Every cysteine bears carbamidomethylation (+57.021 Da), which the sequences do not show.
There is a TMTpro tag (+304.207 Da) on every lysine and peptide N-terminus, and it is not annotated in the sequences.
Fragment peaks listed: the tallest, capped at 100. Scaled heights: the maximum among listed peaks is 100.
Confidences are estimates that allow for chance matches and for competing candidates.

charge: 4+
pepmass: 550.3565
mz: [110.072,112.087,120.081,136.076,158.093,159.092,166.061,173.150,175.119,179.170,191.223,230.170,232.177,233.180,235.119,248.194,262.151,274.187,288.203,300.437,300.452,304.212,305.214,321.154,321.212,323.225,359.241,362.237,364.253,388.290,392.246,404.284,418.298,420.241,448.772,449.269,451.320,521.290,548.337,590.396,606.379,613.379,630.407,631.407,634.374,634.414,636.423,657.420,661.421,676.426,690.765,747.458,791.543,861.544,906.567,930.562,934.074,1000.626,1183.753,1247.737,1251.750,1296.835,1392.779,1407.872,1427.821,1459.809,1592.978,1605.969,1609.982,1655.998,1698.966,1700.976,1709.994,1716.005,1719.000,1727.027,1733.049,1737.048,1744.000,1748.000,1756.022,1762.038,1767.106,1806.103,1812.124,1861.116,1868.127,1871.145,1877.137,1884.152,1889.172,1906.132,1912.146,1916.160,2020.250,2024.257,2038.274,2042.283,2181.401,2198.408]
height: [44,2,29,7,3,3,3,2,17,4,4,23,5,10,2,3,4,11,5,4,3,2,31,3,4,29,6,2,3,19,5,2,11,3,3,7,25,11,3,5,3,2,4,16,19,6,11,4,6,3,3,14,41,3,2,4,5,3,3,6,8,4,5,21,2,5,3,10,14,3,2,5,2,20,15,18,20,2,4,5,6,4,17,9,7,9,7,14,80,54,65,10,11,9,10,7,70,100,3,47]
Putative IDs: {"SELIIKDALRK": "90%"}
Error: -0.5 ppm
Bond coverage: 8 of 10
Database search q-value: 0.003
Observed mass: 2197.397 Da
What each peak is: precursor (2198.408); y4 (791.543); intact tag (305.214); y1 (451.320); b7 (1407.872); b3 (634.374); b4 (747.458); b2 (521.290); y6-NH3++ (661.421); b1 (392.246); y2-NH3 (590.396); a3 (606.379); a1 (364.253); y5 (906.567); y2++ (304.212); imm(R-NH3) (112.087)

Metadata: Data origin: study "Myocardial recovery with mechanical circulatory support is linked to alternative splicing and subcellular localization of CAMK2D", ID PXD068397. The material is from Homo sapiens. The digest was prepared with trypsin. Instrument for these spectra: Q Exactive HF-X. Charge deconvolution was applied to those fragments whose charge was readable.